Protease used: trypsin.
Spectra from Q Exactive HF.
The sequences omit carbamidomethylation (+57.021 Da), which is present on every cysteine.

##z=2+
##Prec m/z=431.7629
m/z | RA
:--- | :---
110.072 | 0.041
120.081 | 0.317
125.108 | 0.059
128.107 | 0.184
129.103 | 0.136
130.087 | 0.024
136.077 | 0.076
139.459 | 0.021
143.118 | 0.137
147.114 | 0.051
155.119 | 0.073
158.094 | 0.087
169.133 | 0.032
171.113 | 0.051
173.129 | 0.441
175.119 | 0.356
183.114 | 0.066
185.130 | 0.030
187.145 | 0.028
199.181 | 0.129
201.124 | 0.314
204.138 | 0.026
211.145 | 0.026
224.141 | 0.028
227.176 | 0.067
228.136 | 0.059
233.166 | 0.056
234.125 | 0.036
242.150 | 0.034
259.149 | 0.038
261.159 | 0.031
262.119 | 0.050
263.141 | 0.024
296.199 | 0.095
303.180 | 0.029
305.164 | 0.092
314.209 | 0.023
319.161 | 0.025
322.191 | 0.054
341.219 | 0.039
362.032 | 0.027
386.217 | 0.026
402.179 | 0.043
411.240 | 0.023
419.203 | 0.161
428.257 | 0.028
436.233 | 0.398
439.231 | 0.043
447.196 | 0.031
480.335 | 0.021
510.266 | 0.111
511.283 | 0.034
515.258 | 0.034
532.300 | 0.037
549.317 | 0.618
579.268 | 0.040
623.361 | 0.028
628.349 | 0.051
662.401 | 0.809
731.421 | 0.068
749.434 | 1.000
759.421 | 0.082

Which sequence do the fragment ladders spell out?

Precursor neutral mass is 861.511 Da (m/z 431.7629, charge state 2+).

y ladder as read from the C-terminus, with water plus a proton (19.018) as the base:
y1 175.119: +156.101 = R
y2 322.191: +147.072 = F
y3 436.233: +114.042 = N
y4 549.317: +113.084 = L/I
y5 662.401: +113.084 = L/I
y6 749.434: +87.033 = S
Gap between the last y ion and the whole peptide (MH+): 113.08 = L/I

We read the b series from the N-terminus, starting from a proton (1.007):
b2 201.124: +200.117 = possibly L/I + S, or T + V (order not shown)
b3 314.209: +113.085 = L/I

Peptide match LSLINFR; calc. mass 861.507 Da. Note that the steps do not separate L from I.

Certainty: 0.99
Interpreted peaks: {"y1": 175.119, "y2": 322.191, "y3": 436.233, "y4": 549.317, "y5": 662.401, "y6": 749.434, "b2": 201.124, "b3": 314.209, "y1-NH3": 158.094, "y2-NH3": 305.164, "y3-NH3": 419.203, "y6-H2O": 731.421, "b2-H2O": 183.114, "b3-H2O": 296.199, "a2": 173.129, "int(LI-CO)": 199.181, "int(LI)": 227.176, "int(IN)": 228.136, "int(NF-CO)": 234.125, "int(NF)": 262.119, "int(LIN)": 341.219, "imm F": 120.081}